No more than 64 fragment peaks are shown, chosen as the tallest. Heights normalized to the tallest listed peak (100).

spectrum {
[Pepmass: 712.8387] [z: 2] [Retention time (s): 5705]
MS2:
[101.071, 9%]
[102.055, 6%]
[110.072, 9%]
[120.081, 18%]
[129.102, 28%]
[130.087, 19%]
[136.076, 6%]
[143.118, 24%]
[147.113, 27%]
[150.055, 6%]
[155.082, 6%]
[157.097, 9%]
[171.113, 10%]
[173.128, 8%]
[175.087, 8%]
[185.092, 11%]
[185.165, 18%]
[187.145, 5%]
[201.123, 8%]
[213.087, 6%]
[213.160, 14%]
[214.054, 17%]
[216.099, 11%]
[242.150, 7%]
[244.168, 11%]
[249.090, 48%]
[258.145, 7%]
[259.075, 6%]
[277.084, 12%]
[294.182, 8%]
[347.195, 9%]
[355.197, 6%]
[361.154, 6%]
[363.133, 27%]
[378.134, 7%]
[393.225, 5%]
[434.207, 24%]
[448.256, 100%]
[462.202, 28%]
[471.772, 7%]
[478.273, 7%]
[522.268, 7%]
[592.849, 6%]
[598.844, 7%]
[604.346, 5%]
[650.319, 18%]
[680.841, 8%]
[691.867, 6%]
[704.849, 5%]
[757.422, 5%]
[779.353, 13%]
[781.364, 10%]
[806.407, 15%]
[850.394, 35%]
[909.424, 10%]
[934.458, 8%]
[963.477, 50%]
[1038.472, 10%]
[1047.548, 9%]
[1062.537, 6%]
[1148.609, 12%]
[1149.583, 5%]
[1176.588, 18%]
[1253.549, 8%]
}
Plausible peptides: {"TM[+15.9949]NVLAESDPGFK": 0.99}
PTMs: oxidation on M2 | Theoretical neutral mass: 1423.6653 Da | Share of listed intensity explained: 61% | From protein: Protein NOXP20 (FAM114A1, Q8IWE2) | Position in protein: 238-250 | Taxon: Homo sapiens | Observed mass: 1423.663 Da | Stretches of unproven order: T1-M2, S8-D9, P10-G11
Peak labels:
448.256  y4
963.477  y9
249.090  b2
850.394  y8
462.202  b4
129.102  y1-H2O
147.113  y1
363.133  b3
434.207  a4
130.087  y1-NH3
1176.588  y11
650.319  y6
120.081  imm. F
185.165  int(VL-CO)
213.160  int(VL)
779.353  y7
185.092  b2-CH4SO
680.841  precursor-CH4SO²⁺
294.182  y2
213.087  int(DP)
361.154  int(M[+15.9949]NV)
155.082  int(PG)
102.055  imm. E

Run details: Sample from Homo sapiens. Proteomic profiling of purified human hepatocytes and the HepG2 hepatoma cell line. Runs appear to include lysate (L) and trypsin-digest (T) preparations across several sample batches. Sample conditions: method: Q Exactive, LC-MS/MS. The protease used was trypsin. Fragmentation | HCD.